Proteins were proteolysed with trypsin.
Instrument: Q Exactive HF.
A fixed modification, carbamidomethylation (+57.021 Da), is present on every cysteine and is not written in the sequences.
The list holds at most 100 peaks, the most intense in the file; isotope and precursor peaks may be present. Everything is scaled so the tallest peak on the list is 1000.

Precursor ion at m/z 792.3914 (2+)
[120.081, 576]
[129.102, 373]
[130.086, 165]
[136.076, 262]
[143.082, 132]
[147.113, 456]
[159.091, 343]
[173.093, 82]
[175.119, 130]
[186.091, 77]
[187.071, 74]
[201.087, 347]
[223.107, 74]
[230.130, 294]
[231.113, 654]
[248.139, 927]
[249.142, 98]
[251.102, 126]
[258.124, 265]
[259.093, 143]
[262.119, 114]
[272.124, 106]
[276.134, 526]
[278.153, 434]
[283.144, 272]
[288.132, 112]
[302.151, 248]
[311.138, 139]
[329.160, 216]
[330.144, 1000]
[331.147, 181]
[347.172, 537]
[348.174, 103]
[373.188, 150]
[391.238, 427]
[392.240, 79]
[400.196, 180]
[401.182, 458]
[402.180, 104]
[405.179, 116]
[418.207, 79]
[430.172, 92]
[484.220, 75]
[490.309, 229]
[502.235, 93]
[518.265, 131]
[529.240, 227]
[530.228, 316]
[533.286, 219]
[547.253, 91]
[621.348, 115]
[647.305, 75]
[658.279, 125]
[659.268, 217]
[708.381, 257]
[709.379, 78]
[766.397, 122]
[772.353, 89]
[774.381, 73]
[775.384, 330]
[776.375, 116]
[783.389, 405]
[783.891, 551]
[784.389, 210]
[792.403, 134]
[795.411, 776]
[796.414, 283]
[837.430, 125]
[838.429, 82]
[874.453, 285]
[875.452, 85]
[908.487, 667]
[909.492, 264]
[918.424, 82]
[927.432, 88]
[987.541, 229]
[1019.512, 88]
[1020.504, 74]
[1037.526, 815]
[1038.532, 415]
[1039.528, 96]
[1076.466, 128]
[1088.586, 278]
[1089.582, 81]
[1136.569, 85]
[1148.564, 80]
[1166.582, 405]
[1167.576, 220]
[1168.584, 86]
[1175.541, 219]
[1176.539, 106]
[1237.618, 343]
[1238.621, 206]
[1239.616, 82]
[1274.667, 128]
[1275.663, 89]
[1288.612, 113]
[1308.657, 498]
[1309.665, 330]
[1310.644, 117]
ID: QFAAEEISSMVLMK (firm, 99%)
Mods: none
Theoretical neutral mass: 1582.7735 Da
Mass error: -3.3 ppm
Backbone bonds with an ion: 12 of 13
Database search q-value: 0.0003
Neutral mass: 1582.768 Da
Identified fragments: 330.14 -> b3-NH3; 248.14 -> a2; 1037.53 -> y9; 795.41 -> y7; 908.49 -> y8; 120.08 -> immonium F; 783.89 -> precursor-NH3(2+); 347.17 -> b3; 276.13 -> b2; 1308.66 -> y12; 401.18 -> b4-NH3; 147.11 -> y1; 278.15 -> y2; 391.24 -> y3; 1038.53 -> y9 iso1; 783.39 -> precursor-H2O(2+); 1166.58 -> y10; 129.10 -> y1-H2O; 201.09 -> AE internal; 1237.62 -> y11; 1309.67 -> y12 iso1; 530.23 -> b5-NH3; 796.41 -> y7 iso1; 258.12 -> b2-H2O; 909.49 -> y8 iso1; 708.38 -> y6; 490.31 -> y4; 529.24 -> b5-H2O; 1167.58 -> y10 iso1; 1175.54 -> b11-H2O; 659.27 -> b6-NH3; 329.16 -> b3-H2O; 784.39 -> precursor-NH3(2+) iso1; 1238.62 -> y11 iso1; 331.15 -> b3-NH3 iso1; 400.20 -> b4-H2O; 130.09 -> y1-NH3; 259.09 -> EE internal; 143.08 -> AA internal; 1076.47 -> b10-H2O; 658.28 -> b6-H2O; 405.18 -> SSMV internal; 621.35 -> y5; 1288.61 -> b12-H2O; 272.12 -> AAE internal; 1176.54 -> b11-H2O iso1; 348.17 -> b3 iso1; 249.14 -> a2 iso1; 1039.53 -> y9 iso2; 547.25 -> b5; 772.35 -> b7-NH3; 1168.58 -> y10 iso2; 173.09 -> AE-CO internal; 1239.62 -> y11 iso2; 1148.56 -> y10-H2O; 418.21 -> b4; 392.24 -> y3 iso1; 709.38 -> y6 iso1